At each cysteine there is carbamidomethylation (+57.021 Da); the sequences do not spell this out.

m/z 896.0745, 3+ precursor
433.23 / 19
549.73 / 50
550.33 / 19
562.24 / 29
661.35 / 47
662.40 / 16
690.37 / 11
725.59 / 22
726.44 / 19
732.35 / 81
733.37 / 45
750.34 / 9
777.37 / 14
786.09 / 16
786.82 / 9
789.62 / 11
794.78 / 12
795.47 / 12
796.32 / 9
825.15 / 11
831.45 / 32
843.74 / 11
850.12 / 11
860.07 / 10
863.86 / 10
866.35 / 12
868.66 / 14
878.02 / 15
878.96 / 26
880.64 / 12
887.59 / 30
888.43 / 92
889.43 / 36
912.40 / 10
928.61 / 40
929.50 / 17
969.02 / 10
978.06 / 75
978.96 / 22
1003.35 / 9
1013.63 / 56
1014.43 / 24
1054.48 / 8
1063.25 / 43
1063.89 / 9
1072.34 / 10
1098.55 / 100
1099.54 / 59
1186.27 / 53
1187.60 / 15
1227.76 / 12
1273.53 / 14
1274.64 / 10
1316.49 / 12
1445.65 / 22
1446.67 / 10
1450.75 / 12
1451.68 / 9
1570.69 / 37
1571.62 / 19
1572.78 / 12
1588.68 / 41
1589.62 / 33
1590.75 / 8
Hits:
- TTIPEEEEEEEEE[+14.0157]PIGVAVEEER | 0.50
- TTIPEEEEEEEE[+14.0157]EPIGVAVEEER | 0.30
- TTIPEEEEEEE[+14.0157]EEPIGVAVEEER | 0.05
- anything else | 0.15
The doubt is over which residue is modified.
Organism: Mus musculus; Neutral mass: 2685.202 Da
Annotated peaks (first sequence):
433.23 / 19 = y3
549.73 / 50 = y10 2+
550.33 / 19 = ?
562.24 / 29 = y4
661.35 / 47 = y5
662.40 / 16 = y5 isotope
690.37 / 11 = ?
725.59 / 22 = ?
726.44 / 19 = ?
732.35 / 81 = y6
733.37 / 45 = y6 isotope
750.34 / 9 = y13 2+
777.37 / 14 = ?
786.09 / 16 = b13-H2O 2+
786.82 / 9 = ?
789.62 / 11 = ?
794.78 / 12 = b13 2+
795.47 / 12 = ?
796.32 / 9 = ?
825.15 / 11 = ?
831.45 / 32 = y7
843.74 / 11 = ?
850.12 / 11 = ?
860.07 / 10 = ?
863.86 / 10 = ?
866.35 / 12 = ?
868.66 / 14 = ?
878.02 / 15 = ?
878.96 / 26 = ?
880.64 / 12 = ?
887.59 / 30 = ?
888.43 / 92 = y8
889.43 / 36 = y8 isotope
912.40 / 10 = ?
928.61 / 40 = b16 2+
929.50 / 17 = ?
969.02 / 10 = b17-H2O 2+
978.06 / 75 = b17 2+
978.96 / 22 = ?
1003.35 / 9 = ?
1013.63 / 56 = b18 2+
1014.43 / 24 = ?
1054.48 / 8 = ?
1063.25 / 43 = b19 2+
1063.89 / 9 = ?
1072.34 / 10 = ?
1098.55 / 100 = y10
1099.54 / 59 = y10 isotope
1186.27 / 53 = y20 2+
1187.60 / 15 = b10
1227.76 / 12 = ?
1273.53 / 14 = ?
1274.64 / 10 = ?
1316.49 / 12 = b11
1445.65 / 22 = b12
1446.67 / 10 = b12 isotope
1450.75 / 12 = ?
1451.68 / 9 = ?
1570.69 / 37 = b13-H2O
1571.62 / 19 = b13-H2O isotope
1572.78 / 12 = ?
1588.68 / 41 = b13
1589.62 / 33 = b13 isotope
1590.75 / 8 = ?

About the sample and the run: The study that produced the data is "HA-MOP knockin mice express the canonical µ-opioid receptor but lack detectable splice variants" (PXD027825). The sample under study is from Mus musculus. HA-tagged mu-opioid receptor (HA-MOP) knock-in mice were used to immunoisolate the receptor from brain, to map agonist-induced phosphorylation and to look for peptides of proposed C-terminal splice variants. Mice received saline, morphine, fentanyl or etonitazene, and the HA-MOP gel band of each brain immunoprecipitate was analysed by repeated nanoLC-MS/MS injections. Experimental condition: material: brain HA immunoprecipitate, HA-MOP gel band; genotype: HA-MOP knock-in (HA-tagged Oprm1); treatment: etonitazene; dose: 30 µg/kg i.p; time: 30 min; extract: anti-HA immunoprecipitation, in-gel tryptic digest. Enzyme: trypsin. Spectra were recorded on LTQ Orbitrap Velos using CID fragmentation. MS2 resolution: low (0.5 m/z tolerance).